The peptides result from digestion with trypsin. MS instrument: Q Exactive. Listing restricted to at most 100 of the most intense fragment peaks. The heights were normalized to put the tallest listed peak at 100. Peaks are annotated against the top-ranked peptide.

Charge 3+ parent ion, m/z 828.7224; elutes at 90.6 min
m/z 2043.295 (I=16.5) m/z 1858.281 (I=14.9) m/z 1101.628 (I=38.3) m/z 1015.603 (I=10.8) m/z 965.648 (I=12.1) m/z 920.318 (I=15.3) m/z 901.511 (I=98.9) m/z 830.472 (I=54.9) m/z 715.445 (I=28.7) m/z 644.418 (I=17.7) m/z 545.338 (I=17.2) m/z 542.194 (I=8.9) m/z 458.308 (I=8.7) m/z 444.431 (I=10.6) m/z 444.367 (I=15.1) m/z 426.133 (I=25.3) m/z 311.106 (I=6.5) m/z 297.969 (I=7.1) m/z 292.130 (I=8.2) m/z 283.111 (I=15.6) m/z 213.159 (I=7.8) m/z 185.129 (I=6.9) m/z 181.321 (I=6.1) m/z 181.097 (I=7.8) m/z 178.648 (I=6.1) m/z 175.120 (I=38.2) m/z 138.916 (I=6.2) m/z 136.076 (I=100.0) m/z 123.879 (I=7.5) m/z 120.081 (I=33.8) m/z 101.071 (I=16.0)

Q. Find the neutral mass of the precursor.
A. 2483.145 Da, obtained as 3 × (m/z − 1.00728).

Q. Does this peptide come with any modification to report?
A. Affirmative: oxidation on M1.

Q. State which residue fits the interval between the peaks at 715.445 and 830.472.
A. That is a gap of 115.027, so it matches aspartate (D) (residue mass 115.027).

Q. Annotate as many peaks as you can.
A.
mz,ion
175.120,y1+
458.308,y4+
545.338,y5+
715.445,y7+
830.472,y8+
901.511,y9+
1101.628,y11+
311.106,b2+
426.133,b3+
920.318,b7+
283.111,a2+
185.129,int IA
213.159,int LV
292.130,int YQ
101.071,Imm-Q
120.081,Imm-F
136.076,Imm-Y

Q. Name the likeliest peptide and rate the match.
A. M[Oxidation]YDMESFYQATSIADAVSALVR, 0.99